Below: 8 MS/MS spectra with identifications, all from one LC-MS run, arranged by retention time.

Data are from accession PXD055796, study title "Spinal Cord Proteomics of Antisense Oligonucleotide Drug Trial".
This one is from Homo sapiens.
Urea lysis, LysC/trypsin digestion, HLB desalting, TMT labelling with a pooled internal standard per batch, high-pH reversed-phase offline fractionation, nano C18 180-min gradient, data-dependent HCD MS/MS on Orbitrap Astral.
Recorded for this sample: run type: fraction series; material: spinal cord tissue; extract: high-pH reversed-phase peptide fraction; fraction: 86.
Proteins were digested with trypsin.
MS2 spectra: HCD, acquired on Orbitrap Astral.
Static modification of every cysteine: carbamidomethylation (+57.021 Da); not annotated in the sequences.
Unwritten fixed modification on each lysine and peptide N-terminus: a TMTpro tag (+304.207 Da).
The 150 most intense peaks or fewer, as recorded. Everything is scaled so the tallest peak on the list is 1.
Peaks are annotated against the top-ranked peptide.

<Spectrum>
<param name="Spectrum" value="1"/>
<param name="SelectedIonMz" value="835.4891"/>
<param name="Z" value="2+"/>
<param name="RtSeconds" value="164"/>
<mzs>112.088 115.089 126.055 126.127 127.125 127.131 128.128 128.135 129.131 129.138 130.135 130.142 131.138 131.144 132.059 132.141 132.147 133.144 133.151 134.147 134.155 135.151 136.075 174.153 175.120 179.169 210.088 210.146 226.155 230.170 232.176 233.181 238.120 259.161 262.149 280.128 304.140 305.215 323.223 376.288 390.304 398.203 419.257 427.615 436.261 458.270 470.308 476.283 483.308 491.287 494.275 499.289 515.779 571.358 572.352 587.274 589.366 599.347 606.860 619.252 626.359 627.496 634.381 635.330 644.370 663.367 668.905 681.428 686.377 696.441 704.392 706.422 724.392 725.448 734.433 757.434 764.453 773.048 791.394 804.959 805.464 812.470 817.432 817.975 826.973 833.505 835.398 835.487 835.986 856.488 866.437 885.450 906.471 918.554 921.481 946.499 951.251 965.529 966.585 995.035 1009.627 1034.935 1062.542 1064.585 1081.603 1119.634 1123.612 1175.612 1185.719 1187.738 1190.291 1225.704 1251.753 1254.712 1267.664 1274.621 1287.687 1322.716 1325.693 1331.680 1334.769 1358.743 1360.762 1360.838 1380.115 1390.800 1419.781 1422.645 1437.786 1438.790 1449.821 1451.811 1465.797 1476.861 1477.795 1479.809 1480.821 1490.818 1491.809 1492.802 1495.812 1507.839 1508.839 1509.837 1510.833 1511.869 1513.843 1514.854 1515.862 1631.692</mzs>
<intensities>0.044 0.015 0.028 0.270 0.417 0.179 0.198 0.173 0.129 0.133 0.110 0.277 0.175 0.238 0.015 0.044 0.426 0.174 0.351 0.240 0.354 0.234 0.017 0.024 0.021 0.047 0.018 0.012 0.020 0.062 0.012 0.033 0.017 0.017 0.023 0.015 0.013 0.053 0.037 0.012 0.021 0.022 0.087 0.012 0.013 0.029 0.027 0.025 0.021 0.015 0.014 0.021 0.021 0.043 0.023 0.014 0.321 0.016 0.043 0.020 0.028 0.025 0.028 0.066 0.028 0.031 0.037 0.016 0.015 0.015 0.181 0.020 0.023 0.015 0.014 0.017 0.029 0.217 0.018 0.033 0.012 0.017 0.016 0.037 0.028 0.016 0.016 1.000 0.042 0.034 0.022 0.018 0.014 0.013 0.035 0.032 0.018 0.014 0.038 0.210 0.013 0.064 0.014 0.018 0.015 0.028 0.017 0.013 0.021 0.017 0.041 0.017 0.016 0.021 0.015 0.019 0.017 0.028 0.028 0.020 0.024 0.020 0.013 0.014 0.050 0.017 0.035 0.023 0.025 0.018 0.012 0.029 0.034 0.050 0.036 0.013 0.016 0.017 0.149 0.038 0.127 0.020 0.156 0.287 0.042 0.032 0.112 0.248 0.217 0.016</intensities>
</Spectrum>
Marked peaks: {"112.088": "immonium R-NH3", "126.127": "tag reporter", "127.125": "tag reporter", "127.131": "tag reporter", "128.128": "tag reporter", "128.135": "tag reporter", "129.131": "tag reporter", "129.138": "tag reporter", "130.135": "tag reporter", "130.142": "tag reporter", "131.138": "tag reporter", "131.144": "tag reporter", "132.141": "tag reporter", "132.147": "tag reporter", "133.144": "tag reporter", "133.151": "tag reporter", "134.147": "tag reporter", "134.155": "tag reporter", "135.151": "tag reporter", "175.120": "y1", "262.149": "y2", "305.215": "tag ion", "419.257": "b1", "458.270": "y4-H2O", "476.283": "y4", "571.358": "y5-H2O", "589.366": "y5", "626.359": "y8++", "686.377": "y6-H2O", "704.392": "y6", "826.973": "prec-NH3++", "835.487": "prec++", "835.986": "prec++ isotope", "966.585": "b3", "1064.585": "b4-NH3", "1081.603": "b4"}
Peptide call: NKDDLTLSR (high)
Modified residues: only the fixed ones
Error: -1.2 ppm
Intensity explained: 60%
Bond coverage: 6 of 8
Order not fixed by the main ion series: K2-D3, T6-L7

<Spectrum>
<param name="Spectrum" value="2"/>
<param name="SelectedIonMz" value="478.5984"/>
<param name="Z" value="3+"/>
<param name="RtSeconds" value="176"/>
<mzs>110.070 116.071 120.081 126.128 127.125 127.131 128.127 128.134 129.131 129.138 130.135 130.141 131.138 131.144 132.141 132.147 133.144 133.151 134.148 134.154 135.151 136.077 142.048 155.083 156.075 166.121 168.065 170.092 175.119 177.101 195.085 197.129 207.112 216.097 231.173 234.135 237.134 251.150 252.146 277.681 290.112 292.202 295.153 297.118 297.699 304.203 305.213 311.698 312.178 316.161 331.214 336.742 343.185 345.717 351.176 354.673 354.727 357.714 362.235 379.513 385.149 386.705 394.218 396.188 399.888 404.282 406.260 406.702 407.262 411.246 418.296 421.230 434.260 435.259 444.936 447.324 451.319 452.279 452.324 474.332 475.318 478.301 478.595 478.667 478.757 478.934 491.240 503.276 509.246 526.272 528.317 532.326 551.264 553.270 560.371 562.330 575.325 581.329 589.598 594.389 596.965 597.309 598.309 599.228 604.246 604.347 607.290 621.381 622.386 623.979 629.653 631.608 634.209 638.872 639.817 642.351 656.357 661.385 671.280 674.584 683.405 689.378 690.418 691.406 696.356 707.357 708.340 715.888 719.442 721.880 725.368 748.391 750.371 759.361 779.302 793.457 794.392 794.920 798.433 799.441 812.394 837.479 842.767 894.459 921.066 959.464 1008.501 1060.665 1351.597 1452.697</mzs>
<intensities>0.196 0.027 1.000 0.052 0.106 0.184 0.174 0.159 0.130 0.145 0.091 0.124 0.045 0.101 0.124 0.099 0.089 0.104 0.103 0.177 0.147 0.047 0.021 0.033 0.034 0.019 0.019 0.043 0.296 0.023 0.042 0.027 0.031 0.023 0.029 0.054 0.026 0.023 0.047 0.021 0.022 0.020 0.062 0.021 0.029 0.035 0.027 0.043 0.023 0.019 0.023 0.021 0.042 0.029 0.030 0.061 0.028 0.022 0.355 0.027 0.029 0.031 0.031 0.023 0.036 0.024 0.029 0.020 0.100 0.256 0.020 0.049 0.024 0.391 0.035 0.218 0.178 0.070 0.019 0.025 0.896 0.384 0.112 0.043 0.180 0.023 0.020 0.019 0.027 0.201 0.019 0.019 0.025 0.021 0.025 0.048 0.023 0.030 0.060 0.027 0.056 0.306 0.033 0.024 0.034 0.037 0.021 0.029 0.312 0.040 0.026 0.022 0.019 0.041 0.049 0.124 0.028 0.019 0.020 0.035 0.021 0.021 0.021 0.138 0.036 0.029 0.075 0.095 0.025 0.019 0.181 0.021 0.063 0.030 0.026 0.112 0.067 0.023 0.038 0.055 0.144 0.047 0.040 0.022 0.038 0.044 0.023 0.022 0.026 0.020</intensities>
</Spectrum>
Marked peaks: {"110.070": "immonium H", "120.081": "immonium F", "126.128": "tag reporter", "127.125": "tag reporter", "127.131": "tag reporter", "128.127": "tag reporter", "128.134": "tag reporter", "129.131": "tag reporter", "129.138": "tag reporter", "130.135": "tag reporter", "130.141": "tag reporter", "131.138": "tag reporter", "131.144": "tag reporter", "132.141": "tag reporter", "132.147": "tag reporter", "133.144": "tag reporter", "133.151": "tag reporter", "134.148": "tag reporter", "134.154": "tag reporter", "135.151": "tag reporter", "175.119": "y1", "216.097": "internal SQ", "237.134": "internal VH", "295.153": "y2-NH3", "305.213": "tag ion", "312.178": "y2", "354.673": "y6-NH3++", "362.235": "b1", "394.218": "y3-NH3", "406.702": "y7++", "411.246": "y3", "447.324": "a2", "475.318": "b2", "478.595": "prec+++", "478.934": "prec+++ isotope", "509.246": "y4-NH3", "526.272": "y4", "594.389": "a3", "597.309": "y5", "598.309": "y5 isotope", "622.386": "b3", "691.406": "b4-H2O", "707.357": "y6-H2O", "708.340": "y6-NH3", "725.368": "y6", "794.392": "y7-H2O", "812.394": "y7", "837.479": "b5", "959.464": "y8"}
Peptide call: GIFSQADVHR (high)
Modified residues: only the fixed ones
Error: -1.0 ppm
Intensity explained: 63%
Bond coverage: 9 of 9
Order not fixed by the main ion series: none

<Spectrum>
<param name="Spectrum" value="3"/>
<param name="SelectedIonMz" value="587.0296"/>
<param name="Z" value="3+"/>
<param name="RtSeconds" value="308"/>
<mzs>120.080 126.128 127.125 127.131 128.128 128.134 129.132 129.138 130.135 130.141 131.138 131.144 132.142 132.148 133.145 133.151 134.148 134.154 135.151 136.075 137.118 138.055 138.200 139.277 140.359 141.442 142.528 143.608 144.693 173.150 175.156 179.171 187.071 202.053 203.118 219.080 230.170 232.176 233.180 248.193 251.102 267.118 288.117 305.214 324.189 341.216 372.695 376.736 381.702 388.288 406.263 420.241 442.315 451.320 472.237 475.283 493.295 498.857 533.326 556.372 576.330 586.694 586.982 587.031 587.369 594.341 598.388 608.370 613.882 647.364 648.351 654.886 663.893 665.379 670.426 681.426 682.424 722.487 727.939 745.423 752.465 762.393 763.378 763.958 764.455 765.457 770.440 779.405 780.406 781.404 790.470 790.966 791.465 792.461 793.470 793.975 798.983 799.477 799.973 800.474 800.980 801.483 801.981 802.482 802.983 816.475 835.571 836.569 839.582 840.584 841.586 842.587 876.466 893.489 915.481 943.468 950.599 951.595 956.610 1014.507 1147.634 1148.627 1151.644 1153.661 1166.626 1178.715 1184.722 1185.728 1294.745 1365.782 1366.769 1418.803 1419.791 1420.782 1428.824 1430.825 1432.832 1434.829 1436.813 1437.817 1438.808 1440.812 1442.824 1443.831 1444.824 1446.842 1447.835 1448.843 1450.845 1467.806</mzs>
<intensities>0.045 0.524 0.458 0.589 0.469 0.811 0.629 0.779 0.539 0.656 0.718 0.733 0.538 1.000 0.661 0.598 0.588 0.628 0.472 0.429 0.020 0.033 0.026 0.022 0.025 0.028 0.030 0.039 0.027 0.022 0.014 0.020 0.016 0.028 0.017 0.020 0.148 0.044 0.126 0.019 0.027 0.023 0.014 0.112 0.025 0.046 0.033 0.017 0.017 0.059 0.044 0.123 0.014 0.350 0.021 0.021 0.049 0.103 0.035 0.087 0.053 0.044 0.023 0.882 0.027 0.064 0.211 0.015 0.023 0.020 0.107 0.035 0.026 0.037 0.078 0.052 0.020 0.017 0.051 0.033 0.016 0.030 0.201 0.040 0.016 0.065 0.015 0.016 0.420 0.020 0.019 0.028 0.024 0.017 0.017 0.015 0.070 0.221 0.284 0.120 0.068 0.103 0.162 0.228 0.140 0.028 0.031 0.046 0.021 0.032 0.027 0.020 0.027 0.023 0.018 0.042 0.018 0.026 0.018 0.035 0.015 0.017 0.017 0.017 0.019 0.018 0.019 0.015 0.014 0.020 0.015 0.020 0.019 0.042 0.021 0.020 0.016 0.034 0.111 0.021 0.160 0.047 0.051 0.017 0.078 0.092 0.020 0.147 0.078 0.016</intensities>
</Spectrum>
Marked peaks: {"126.128": "tag reporter", "127.125": "tag reporter", "127.131": "tag reporter", "128.128": "tag reporter", "128.134": "tag reporter", "129.132": "tag reporter", "129.138": "tag reporter", "130.135": "tag reporter", "130.141": "tag reporter", "131.138": "tag reporter", "131.144": "tag reporter", "132.142": "tag reporter", "132.148": "tag reporter", "133.145": "tag reporter", "133.151": "tag reporter", "134.148": "tag reporter", "134.154": "tag reporter", "135.151": "tag reporter", "305.214": "tag ion", "420.241": "b1", "442.315": "y2++", "451.320": "y1", "498.857": "y3++", "533.326": "b2", "556.372": "y4++", "587.031": "prec+++", "587.369": "prec+++ isotope", "613.882": "y5++", "648.351": "b3", "654.886": "b6++", "670.426": "y6++", "763.378": "b4", "876.466": "b5"}
Peptide call: DLDDLKK (high)
Modified residues: only the fixed ones
Error: -2.2 ppm
Intensity explained: 69%
Bond coverage: 6 of 6
Order not fixed by the main ion series: none

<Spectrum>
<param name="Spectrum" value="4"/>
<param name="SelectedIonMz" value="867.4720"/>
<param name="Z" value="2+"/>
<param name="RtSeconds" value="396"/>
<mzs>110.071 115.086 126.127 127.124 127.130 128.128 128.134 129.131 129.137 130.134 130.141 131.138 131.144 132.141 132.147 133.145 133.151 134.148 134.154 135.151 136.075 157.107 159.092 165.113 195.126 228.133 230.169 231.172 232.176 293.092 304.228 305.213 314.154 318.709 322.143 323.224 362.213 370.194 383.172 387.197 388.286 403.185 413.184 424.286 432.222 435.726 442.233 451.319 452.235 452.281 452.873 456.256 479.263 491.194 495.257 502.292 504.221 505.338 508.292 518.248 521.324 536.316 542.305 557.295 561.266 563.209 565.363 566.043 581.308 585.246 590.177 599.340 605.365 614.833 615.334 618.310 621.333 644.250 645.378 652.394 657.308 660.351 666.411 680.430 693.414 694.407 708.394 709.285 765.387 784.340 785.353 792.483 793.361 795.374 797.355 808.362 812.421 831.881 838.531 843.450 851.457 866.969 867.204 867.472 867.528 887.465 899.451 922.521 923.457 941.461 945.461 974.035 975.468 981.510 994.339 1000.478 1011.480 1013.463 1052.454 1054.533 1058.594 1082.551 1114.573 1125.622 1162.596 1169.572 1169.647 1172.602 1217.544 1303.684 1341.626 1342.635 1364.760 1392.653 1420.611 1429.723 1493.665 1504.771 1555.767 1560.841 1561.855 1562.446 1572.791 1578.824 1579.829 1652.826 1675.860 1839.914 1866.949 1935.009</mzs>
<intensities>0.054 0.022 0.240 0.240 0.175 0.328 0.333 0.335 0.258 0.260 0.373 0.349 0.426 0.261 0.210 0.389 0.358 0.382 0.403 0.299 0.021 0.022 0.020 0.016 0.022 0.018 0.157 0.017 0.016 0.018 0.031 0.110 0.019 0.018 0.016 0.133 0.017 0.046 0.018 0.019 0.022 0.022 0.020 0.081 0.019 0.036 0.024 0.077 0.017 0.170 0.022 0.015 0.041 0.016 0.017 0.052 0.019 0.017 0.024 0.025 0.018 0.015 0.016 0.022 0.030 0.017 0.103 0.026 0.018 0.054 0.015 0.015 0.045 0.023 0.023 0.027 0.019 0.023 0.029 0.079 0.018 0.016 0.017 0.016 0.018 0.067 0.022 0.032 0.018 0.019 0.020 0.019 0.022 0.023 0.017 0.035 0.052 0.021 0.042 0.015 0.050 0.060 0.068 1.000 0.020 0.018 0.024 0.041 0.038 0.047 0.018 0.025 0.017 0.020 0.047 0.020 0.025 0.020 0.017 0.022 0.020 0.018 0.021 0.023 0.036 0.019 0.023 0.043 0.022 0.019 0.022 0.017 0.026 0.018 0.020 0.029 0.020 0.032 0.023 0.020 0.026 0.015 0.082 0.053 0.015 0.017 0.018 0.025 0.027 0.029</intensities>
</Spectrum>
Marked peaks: {"126.127": "tag reporter", "127.124": "tag reporter", "127.130": "tag reporter", "128.128": "tag reporter", "128.134": "tag reporter", "129.131": "tag reporter", "129.137": "tag reporter", "130.134": "tag reporter", "130.141": "tag reporter", "131.138": "tag reporter", "131.144": "tag reporter", "132.141": "tag reporter", "132.147": "tag reporter", "133.145": "tag reporter", "133.151": "tag reporter", "134.148": "tag reporter", "134.154": "tag reporter", "135.151": "tag reporter", "305.213": "tag ion", "451.319": "y1", "505.338": "b2", "565.363": "y2", "652.394": "b3", "657.308": "y9-NH3++", "867.472": "prec++", "1082.551": "y7", "1169.572": "b8"}
Peptide call: VTFDAEAMNK (fairly high)
Modified residues: only the fixed ones
Error: -1.2 ppm
Intensity explained: 66%
Bond coverage: 4 of 9
Order not fixed by the main ion series: V1-T2, D4-M8

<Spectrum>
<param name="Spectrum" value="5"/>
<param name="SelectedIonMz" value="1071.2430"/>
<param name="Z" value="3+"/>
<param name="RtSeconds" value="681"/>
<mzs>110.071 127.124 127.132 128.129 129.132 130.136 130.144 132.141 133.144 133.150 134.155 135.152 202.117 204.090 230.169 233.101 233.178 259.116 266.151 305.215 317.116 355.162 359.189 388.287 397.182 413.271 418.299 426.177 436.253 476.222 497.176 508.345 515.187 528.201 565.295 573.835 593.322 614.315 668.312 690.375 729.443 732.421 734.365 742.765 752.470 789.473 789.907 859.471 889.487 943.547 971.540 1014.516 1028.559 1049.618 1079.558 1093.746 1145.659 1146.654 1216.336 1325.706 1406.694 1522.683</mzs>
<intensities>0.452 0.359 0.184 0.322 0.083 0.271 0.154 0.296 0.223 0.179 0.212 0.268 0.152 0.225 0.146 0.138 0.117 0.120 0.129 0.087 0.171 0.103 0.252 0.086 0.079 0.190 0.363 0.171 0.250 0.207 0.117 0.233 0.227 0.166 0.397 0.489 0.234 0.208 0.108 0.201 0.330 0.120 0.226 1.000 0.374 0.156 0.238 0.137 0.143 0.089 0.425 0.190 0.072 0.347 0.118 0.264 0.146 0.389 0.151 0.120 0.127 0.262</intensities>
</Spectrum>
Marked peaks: {"127.124": "tag reporter", "127.132": "tag reporter", "128.129": "tag reporter", "129.132": "tag reporter", "130.136": "tag reporter", "130.144": "tag reporter", "132.141": "tag reporter", "133.144": "tag reporter", "133.150": "tag reporter", "134.155": "tag reporter", "135.152": "tag reporter", "305.215": "tag ion", "355.162": "internal GPEA", "436.253": "internal PPALG", "565.295": "internal PALGPE", "573.835": "y8++", "593.322": "b3", "690.375": "b4", "752.470": "y4", "943.547": "a7", "971.540": "b7", "1028.559": "b8", "1049.618": "y7", "1146.654": "y8", "1325.706": "b11"}
Peptide call: SNSPPALGPEACPVSLPSPPEASTLK (fairly high)
Modified residues: only the fixed ones
Error: -0.6 ppm
Intensity explained: 44%
Bond coverage: 8 of 25
Order not fixed by the main ion series: S1-S3, P5-L7, P9-A11, C12-S18, P20-A22, S23-K26

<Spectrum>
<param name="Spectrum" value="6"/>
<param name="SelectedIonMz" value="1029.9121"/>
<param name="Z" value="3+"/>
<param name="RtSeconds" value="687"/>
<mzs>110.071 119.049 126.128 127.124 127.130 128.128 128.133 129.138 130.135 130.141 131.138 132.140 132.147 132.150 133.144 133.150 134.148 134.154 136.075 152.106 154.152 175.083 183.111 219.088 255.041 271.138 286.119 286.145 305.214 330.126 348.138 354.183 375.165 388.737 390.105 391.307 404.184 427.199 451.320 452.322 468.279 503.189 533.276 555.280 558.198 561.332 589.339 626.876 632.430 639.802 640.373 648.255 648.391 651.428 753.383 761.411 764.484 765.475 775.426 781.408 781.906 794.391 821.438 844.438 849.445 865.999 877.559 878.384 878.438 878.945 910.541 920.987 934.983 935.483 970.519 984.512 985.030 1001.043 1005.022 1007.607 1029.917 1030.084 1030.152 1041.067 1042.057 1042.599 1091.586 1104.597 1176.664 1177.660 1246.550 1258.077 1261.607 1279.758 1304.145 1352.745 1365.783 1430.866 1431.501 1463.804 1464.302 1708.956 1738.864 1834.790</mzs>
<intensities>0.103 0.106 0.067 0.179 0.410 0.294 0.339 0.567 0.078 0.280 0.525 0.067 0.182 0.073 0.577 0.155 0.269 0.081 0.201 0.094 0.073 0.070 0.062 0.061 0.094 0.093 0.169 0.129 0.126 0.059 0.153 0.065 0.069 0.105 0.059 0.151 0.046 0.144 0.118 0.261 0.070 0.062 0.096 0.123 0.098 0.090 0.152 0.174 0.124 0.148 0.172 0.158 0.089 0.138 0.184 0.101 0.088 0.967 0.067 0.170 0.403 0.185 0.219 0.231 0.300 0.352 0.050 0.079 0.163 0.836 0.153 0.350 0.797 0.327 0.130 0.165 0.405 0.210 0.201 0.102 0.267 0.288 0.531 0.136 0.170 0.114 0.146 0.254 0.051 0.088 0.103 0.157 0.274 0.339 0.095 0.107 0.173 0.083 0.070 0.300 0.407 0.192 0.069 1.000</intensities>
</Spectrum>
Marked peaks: {"126.128": "tag reporter", "127.124": "tag reporter", "127.130": "tag reporter", "128.128": "tag reporter", "128.133": "tag reporter", "129.138": "tag reporter", "130.135": "tag reporter", "130.141": "tag reporter", "131.138": "tag reporter", "132.140": "tag reporter", "132.147": "tag reporter", "132.150": "tag reporter", "133.144": "tag reporter", "133.150": "tag reporter", "134.148": "tag reporter", "134.154": "tag reporter", "305.214": "tag ion", "390.105": "internal CDN", "451.320": "y1", "503.189": "internal CDNL", "640.373": "b6++", "651.428": "y3", "765.475": "y4", "821.438": "b9++", "878.438": "b10++", "934.983": "b11++", "935.483": "b11++ isotope", "984.512": "b12++", "1007.607": "y6", "1041.067": "b13++", "1279.758": "b6", "1738.864": "b10-NH3"}
Peptide call: GKEENISCDNLVLEINSLK (high)
Modified residues: only the fixed ones
Error: +1.3 ppm
Intensity explained: 38%
Bond coverage: 9 of 18
Order not fixed by the main ion series: G1-I6, S7-D9, E14-I15, S17-L18

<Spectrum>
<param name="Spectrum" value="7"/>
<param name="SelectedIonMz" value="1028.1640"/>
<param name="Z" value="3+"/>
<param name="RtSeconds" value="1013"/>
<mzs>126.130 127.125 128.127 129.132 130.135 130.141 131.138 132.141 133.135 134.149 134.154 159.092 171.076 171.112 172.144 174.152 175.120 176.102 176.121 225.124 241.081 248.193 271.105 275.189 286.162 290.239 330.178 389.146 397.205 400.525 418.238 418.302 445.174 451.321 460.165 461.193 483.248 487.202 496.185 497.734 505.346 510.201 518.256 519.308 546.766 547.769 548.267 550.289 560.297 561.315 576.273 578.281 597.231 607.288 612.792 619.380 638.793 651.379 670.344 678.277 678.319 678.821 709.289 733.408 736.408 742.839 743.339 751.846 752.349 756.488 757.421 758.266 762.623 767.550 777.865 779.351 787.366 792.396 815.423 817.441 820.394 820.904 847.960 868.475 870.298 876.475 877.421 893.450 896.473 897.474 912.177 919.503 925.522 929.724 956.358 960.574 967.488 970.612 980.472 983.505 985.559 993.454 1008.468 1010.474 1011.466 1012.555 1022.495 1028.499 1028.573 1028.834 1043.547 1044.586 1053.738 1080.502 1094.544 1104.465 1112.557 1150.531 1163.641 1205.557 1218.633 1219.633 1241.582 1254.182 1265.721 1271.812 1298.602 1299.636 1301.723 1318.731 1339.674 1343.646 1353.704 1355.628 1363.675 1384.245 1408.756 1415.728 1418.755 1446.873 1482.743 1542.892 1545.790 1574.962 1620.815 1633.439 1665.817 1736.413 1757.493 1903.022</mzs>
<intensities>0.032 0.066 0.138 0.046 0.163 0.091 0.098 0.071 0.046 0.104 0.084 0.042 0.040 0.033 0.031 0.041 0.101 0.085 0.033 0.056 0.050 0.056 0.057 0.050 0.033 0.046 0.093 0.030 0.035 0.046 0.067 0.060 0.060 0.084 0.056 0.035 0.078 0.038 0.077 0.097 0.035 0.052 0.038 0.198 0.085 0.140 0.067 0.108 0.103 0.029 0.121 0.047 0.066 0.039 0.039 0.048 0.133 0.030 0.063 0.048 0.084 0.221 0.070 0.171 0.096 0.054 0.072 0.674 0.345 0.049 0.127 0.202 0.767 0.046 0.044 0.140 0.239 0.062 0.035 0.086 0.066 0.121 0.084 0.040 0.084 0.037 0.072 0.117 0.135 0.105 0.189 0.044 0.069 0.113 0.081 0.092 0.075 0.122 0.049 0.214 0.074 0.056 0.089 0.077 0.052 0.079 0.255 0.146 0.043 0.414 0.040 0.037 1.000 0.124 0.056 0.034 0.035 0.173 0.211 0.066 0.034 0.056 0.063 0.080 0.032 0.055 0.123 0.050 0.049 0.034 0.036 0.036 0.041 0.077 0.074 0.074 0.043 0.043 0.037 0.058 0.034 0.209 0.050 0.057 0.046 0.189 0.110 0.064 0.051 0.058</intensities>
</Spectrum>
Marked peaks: {"126.130": "tag reporter", "127.125": "tag reporter", "128.127": "tag reporter", "129.132": "tag reporter", "130.135": "tag reporter", "130.141": "tag reporter", "131.138": "tag reporter", "132.141": "tag reporter", "134.149": "tag reporter", "134.154": "tag reporter", "175.120": "y1", "176.121": "y1 isotope", "330.178": "y3-NH3", "519.308": "b2", "607.288": "y5", "733.408": "b4", "820.394": "y7", "868.475": "a5", "877.421": "y8", "896.473": "b5", "897.474": "b5 isotope", "983.505": "b6", "1008.468": "y9", "1022.495": "prec-NH3+++", "1094.544": "b7-H2O", "1112.557": "b7", "1150.531": "y11", "1241.582": "b8", "1355.628": "b9"}
Peptide call: DVVDYSEENFAIVFAAMGVNMETAR (fairly high)
Modified residues: only the fixed ones
Error: -1.5 ppm
Intensity explained: 20%
Bond coverage: 13 of 24
Order not fixed by the main ion series: D1-V2, V3-D4, F10-F14, V19-N20, M21-A24

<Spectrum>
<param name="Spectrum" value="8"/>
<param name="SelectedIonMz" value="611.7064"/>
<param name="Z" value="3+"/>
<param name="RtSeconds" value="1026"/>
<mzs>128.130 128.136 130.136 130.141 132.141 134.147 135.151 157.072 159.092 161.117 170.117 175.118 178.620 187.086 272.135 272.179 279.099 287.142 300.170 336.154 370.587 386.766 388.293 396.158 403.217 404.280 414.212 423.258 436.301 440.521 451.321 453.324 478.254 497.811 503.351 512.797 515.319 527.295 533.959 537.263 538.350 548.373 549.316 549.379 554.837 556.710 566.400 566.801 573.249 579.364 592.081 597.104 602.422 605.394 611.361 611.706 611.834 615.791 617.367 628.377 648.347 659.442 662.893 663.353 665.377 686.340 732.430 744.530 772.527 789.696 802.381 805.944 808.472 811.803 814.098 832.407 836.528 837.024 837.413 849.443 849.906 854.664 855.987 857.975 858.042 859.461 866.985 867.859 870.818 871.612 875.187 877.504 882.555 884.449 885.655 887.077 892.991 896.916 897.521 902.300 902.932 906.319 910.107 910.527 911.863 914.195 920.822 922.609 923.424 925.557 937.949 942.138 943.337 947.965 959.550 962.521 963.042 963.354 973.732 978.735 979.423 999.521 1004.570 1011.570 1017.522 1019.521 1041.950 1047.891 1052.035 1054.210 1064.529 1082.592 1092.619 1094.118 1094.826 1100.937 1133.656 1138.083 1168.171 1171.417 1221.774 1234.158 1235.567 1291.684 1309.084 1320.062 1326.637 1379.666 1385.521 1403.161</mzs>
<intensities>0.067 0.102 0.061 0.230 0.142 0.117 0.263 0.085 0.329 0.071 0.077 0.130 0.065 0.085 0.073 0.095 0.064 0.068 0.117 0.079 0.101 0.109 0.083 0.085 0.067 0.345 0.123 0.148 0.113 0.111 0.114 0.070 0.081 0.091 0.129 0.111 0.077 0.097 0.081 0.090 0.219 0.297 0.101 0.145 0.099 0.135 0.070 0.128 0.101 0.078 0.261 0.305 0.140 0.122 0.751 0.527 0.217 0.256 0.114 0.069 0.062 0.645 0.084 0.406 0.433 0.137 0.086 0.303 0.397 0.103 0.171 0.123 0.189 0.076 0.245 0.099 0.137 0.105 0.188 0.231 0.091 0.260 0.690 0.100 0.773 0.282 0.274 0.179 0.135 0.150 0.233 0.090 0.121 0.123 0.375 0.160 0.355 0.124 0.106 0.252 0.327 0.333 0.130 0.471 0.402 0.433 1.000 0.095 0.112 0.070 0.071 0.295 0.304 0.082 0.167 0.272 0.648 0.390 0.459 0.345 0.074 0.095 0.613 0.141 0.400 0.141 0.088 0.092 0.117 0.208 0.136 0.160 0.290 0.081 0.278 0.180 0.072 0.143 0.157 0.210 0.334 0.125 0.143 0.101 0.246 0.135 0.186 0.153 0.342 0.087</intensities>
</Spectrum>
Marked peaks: {"128.130": "tag reporter", "128.136": "tag reporter", "130.136": "tag reporter", "130.141": "tag reporter", "132.141": "tag reporter", "134.147": "tag reporter", "135.151": "tag reporter", "159.092": "immonium W", "175.118": "y1", "272.135": "y2-NH3", "404.280": "b1", "503.351": "b2", "549.316": "y4", "602.422": "b3", "611.706": "prec+++", "659.442": "b4", "663.353": "y5", "744.530": "a5", "772.527": "b5", "832.407": "y6-NH3", "849.443": "y6", "962.521": "y7"}
Peptide call: VVVGIVLWNIFNR (fairly high)
Modified residues: only the fixed ones
Error: -1.3 ppm
Intensity explained: 17%
Bond coverage: 10 of 12
Order not fixed by the main ion series: I10-N12